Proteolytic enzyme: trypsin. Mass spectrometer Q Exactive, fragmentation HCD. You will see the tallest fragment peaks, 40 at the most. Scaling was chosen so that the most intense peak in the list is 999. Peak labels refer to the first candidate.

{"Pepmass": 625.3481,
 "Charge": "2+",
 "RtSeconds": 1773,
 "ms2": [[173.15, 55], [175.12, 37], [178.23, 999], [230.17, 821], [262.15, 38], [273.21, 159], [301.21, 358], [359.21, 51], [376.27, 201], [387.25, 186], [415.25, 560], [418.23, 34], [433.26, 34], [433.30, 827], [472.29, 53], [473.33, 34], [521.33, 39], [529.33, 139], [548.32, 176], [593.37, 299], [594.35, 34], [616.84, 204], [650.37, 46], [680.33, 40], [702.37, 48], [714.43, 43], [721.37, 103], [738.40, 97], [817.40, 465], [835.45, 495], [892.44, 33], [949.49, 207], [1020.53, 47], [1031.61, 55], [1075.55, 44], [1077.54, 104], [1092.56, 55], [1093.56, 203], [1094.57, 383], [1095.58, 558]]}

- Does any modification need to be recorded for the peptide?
  Yes. Modification entry: a TMT 6/10/11-plex tag on the N-terminus, oxidation to kynurenine on W4 and a TMT 6/10/11-plex tag on K7.

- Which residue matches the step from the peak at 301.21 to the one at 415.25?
  Subtraction gives 114.04, which matches the residue mass of asparagine (N) (114.04).

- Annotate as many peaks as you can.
  376.27	y1 +K[TMT6plex]
433.30	y2 +G
548.32	y3 +D
738.40	y4 +W[Trp->Kynurenin]
835.45	y5 +P
418.23	y5 2+
949.49	y6 +N
301.21	b1 +[TMT6plex]-A
415.25	b2 +N
702.37	b4 +PW[Trp->Kynurenin]
817.40	b5 +D
721.37	y4-NH3
273.21	a1
387.25	a2
616.84	parent-NH3 2+
230.17	tag ion

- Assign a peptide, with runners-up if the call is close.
  [TMT6plex]-ANPW[Trp->Kynurenin]DGK[TMT6plex] (prob. 90%)

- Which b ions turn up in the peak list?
  b1, b2, b4 and b5.

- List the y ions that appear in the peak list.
  y1, y2, y3, y4, y5 and y6.

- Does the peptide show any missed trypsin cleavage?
  Zero.